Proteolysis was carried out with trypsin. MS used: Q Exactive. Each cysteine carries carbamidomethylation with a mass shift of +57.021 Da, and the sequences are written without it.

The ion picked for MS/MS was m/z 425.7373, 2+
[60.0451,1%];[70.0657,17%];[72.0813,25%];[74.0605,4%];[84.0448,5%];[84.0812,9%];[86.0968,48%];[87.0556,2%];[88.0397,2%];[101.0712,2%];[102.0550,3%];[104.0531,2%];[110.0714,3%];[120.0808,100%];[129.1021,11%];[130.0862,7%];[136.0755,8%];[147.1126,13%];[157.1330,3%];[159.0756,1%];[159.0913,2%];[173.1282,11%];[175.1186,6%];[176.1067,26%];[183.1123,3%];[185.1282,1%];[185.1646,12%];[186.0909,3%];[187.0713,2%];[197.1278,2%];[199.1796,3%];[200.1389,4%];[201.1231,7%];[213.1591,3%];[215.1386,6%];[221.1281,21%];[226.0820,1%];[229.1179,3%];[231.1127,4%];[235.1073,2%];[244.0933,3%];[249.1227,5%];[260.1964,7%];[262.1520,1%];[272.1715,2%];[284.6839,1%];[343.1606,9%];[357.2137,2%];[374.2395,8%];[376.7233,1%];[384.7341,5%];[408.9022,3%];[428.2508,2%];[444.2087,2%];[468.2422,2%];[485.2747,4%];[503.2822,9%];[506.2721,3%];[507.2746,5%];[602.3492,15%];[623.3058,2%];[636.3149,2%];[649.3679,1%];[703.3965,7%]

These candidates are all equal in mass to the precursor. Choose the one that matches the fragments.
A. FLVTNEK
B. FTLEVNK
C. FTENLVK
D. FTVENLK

D, i.e. FTVENLK. The number of matched b and y ions is 2 for A, 4 for B, 4 for C and 7 for D.

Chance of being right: 99%
Ions assigned: immonium V 72.0813; immonium T 74.0605; immonium E-H2O 84.0448; immonium K-NH3 84.0812; immonium L/I 86.0968; immonium N 87.0556; immonium E 102.0550; immonium F 120.0808; y1-H2O 129.1021; y1-NH3 130.0862; y1 147.1126; internal TV-CO 173.1282; internal TV-H2O 183.1123; internal TV 201.1231; a2 221.1281; internal EN-H2O 226.0820; internal VE 229.1179; b2-H2O 231.1127; internal EN 244.0933; b2 249.1227; y2 260.1964; internal VEN 343.1606; y3-NH3 357.2137; y3 374.2395; internal TVEN 444.2087; y4-H2O 485.2747; y4 503.2822; y5 602.3492; y6 703.3965